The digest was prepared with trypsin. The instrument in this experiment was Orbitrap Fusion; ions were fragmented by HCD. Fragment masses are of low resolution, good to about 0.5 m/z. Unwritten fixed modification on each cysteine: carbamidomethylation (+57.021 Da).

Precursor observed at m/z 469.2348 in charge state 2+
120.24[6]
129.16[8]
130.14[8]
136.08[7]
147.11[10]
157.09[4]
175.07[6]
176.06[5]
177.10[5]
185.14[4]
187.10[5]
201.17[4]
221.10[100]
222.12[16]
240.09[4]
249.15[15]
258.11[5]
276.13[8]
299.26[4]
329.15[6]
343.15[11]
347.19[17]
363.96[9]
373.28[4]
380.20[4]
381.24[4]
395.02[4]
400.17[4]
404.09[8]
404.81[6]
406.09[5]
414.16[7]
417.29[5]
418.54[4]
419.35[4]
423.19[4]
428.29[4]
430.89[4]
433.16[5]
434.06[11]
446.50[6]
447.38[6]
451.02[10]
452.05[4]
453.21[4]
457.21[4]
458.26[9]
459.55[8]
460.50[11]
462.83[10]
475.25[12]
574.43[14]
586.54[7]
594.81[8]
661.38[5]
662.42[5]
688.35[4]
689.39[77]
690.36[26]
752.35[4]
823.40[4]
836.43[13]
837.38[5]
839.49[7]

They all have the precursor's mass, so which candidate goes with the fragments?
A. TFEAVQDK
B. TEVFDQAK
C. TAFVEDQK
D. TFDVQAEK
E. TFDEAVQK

D. In terms of matched b and y ions, the counts are 5 for A, 3 for B, 4 for C, 12 for D and 7 for E.

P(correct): 0.99
Peak annotations: 221.10 = a2; 689.39 = y6; 690.36 = y6 13C; 347.19 = y3; 249.15 = b2; 574.43 = y5; 836.43 = y7; 475.25 = y4; 460.50 = parent-H2O++; 147.11 = y1; 458.26 = y4-NH3; 130.14 = y1-NH3; 276.13 = y2; 129.16 = y1-H2O; 329.15 = y3-H2O; 258.11 = y2-H2O; 837.38 = y7 13C; 457.21 = y4-H2O